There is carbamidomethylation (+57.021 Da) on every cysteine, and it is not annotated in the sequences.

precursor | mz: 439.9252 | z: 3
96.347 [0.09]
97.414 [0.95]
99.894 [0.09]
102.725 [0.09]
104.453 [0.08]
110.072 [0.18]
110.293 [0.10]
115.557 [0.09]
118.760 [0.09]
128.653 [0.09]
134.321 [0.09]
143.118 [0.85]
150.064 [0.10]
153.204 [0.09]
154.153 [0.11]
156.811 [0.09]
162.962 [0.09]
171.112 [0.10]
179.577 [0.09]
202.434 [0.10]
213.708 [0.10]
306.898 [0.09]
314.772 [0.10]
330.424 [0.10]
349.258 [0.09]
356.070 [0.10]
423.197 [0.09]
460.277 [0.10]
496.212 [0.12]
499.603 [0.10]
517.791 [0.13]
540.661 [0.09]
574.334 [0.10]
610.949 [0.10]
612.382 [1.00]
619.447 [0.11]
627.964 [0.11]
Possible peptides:
#1 GLLDLGHPLLNR (0.90)
PTMs: none | Mass error: -2.0 ppm | Intensity explained: 41% | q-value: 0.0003 | Taxon: Glycine max | Order taken from the database: G1-L2, L5-H7, P8-R12
Fragment annotation: {"110.072": "imm. H", "143.118": "a2", "171.112": "b2", "423.197": "int. DLGH", "460.277": "y8^2", "517.791": "y9^2", "574.334": "y10^2", "612.382": "y5"}

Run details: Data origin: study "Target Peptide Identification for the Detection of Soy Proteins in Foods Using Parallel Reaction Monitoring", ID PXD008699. The biological source of the sample is Glycine max. Proteolytic enzyme: trypsin. Spectra were recorded on Q Exactive using HCD fragmentation.